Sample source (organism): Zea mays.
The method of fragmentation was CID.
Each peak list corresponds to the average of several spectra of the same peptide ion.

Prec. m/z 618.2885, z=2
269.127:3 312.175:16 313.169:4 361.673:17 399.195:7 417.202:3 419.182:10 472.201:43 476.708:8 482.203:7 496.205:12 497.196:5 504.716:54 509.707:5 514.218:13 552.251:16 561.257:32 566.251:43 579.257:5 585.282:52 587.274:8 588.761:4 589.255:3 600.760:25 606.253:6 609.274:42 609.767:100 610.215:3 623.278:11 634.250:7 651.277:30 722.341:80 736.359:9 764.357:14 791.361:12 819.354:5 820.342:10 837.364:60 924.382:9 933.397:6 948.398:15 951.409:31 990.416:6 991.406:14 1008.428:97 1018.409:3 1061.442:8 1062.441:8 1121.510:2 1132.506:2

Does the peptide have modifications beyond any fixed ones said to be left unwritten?
Yes. Modification(s): deamidation on N5 and carbamidomethylation on C8.

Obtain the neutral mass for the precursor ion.
The calculation (m/z − 1.00728) × 2 returns 1234.562 Da.

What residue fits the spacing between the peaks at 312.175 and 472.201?
The gap comes to 160.026. The residue that fits is cysteine (C) with carbamidomethylation, residue mass 160.031.

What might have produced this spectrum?
NLGNN(+0.98)HIC(+57.02)HR, almost certain

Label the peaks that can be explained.
m/z 312.175: y2
m/z 361.673: y5^2
m/z 399.195: b4
m/z 419.182: y6^2
m/z 472.201: y3
m/z 496.205: b5-H2O
m/z 497.196: b5-NH3
m/z 504.716: y8^2
m/z 514.218: b5
m/z 561.257: y9^2
m/z 585.282: y4
m/z 609.274: prec-H2O^2
m/z 609.767: prec-NH3^2
m/z 623.278: a6
m/z 634.250: b6-NH3
m/z 651.277: b6
m/z 722.341: y5
m/z 736.359: a7
m/z 764.357: b7
m/z 820.342: y6-NH3
m/z 837.364: y6
m/z 924.382: b8
m/z 951.409: y7
m/z 991.406: y8-NH3
m/z 1008.428: y8
m/z 1061.442: b9
m/z 1062.441: b9 13C
m/z 1121.510: y9

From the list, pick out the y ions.
y2, y3, y4, y5, y6, y7, y8 and y9.

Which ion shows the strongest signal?
The ion observed at m/z 609.767 is prec-NH3^2. It represents the whole peptide after loss of ammonia.

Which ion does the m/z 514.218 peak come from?
The peak at m/z 514.218 belongs to b5, i.e. the first 5 residues (NLGNN), charge 1+.

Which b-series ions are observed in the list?
b4, b5, b6, b7, b8 and b9.